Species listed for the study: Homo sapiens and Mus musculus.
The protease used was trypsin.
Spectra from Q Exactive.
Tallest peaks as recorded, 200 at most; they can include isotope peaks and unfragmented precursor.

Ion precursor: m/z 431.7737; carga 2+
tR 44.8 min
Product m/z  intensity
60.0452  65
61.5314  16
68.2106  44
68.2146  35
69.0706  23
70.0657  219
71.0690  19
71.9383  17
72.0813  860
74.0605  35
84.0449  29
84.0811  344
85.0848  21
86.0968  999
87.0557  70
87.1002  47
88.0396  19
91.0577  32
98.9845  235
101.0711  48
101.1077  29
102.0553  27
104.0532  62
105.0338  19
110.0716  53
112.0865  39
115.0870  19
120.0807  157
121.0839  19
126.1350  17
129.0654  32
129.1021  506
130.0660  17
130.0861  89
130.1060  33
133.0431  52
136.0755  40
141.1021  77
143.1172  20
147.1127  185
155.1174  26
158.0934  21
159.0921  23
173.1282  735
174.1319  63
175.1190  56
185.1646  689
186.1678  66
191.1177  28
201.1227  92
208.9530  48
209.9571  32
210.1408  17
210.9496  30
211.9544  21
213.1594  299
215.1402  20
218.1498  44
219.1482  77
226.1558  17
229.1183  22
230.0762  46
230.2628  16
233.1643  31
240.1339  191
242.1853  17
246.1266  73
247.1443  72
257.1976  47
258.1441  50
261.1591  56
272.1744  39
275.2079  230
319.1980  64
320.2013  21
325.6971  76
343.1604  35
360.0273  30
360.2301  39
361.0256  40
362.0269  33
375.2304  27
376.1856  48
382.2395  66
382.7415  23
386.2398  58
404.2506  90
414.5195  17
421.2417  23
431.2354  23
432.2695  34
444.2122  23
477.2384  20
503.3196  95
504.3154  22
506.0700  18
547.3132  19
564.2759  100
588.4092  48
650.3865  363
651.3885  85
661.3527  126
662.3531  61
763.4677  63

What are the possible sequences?
VLFVEKK
Assignment confidence: 99%

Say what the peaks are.
147.11: y1 +K, 275.21: y2 +K, 404.25: y3 +E, 503.32: y4 +V, 650.39: y5 +F, 325.70: y5++, 763.47: y6 +L, 382.24: y6++, 213.16: b2 +VL, 360.23: b3 +F, 129.10: y1-H2O, 130.09: y1-NH3, 257.20: y2-H2O, 386.24: y3-H2O, 185.16: a2, 201.12: internal VE-CO, 219.15: internal FV-CO, 229.12: internal VE, 233.16: internal LF-CO, 240.13: internal EK-H2O, 247.14: internal FV, 258.14: internal EK, 261.16: internal LF, 376.19: internal FVE, 72.08: imm. V, 84.04: imm. E-H2O, 84.08: imm. K-NH3, 86.10: imm. L/I, 101.11: imm. K, 102.06: imm. E, 120.08: imm. F, 85.08: imm. K-NH3 M+1, 87.10: imm. L/I M+1, 121.08: imm. F M+1, 130.11: y1-H2O M+1, 186.17: a2 M+1, 382.74: y6++ M+1, 651.39: y5 M+1